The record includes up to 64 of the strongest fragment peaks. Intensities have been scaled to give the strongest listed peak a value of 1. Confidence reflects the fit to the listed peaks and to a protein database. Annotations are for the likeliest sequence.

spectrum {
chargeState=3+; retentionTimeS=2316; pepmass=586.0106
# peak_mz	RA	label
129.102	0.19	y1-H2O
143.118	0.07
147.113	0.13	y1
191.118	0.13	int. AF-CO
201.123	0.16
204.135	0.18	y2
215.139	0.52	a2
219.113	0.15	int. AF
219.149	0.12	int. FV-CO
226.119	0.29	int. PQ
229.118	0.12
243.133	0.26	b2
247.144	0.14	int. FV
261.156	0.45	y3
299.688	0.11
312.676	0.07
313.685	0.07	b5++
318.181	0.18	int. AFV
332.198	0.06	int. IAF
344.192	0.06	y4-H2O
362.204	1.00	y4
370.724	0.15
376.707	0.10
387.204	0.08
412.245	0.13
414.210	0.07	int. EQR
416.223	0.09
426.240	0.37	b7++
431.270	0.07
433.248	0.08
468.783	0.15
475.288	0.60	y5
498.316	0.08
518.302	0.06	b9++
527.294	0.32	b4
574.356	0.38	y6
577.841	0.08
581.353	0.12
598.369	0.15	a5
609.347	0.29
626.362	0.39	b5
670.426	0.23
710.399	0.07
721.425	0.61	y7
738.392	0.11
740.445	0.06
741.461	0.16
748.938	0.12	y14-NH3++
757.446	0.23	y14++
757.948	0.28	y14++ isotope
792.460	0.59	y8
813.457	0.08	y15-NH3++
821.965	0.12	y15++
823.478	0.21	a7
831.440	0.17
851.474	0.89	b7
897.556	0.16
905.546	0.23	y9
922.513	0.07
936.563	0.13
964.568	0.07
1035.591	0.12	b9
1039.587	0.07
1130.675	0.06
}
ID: LEQRVPQIAFVITGGK
Probability: 99%
Monoisotopic mass: 1755.0043 Da
Backbone bonds with an ion: 13 of 15
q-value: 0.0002
Neutral mass: 1755.010 Da
Stretches of unproven order: Q3-R4, P6-Q7

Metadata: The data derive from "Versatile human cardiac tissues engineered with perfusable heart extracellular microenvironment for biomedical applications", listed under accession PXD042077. The analysed material came from Sus scrofa domesticus. Conditions of this sample: material: decellularized heart extracellular matrix hydrogel. Proteins were subjected to digestion with trypsin. Data were collected with HCD fragmentation on Q Exactive HF.